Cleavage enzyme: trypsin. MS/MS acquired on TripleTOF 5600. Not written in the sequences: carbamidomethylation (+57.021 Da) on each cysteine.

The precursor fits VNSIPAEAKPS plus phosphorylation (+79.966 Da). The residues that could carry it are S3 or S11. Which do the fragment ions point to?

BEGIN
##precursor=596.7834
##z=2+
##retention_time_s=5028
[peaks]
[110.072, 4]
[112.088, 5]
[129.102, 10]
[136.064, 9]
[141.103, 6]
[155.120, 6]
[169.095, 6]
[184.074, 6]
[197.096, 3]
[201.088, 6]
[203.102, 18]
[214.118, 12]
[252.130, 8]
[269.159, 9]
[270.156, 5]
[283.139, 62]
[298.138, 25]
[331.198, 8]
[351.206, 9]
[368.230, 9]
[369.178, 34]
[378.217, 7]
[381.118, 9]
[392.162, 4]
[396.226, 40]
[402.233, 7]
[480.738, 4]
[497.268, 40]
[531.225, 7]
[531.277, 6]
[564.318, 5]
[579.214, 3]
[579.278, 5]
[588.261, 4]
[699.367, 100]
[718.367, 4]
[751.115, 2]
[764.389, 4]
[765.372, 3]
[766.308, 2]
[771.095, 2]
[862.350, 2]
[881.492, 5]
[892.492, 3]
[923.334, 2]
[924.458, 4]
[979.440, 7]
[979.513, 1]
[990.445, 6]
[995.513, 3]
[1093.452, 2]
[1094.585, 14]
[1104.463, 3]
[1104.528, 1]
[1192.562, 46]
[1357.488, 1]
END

S3, not S11, is consistent with y2+ at 203.102, b3+ at 381.118 and y7+ at 699.367. Result: site S3, VNS(+79.97)IPAEAKPS.

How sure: 99%
Peak assignments:
ion	m/z
y7+	699.367
b3-H3PO4+	283.139
prec+	1192.562
int(PAEAK)	497.268
b4-H3PO4+	396.226
int(PAEA)	369.178
int(PAE)	298.138
y2+	203.102
b2+	214.118
b3+	381.118
y3+	331.198
y4+	402.233
y9+	979.440
int(PA)	169.095
y5+	531.277
int(PA-CO)	141.103
int(AE)	201.088
b6-H3PO4+	564.318
b8-H3PO4+	764.389
b9-H3PO4+	892.492
b2-NH3+	197.096
y10-H3PO4+	995.513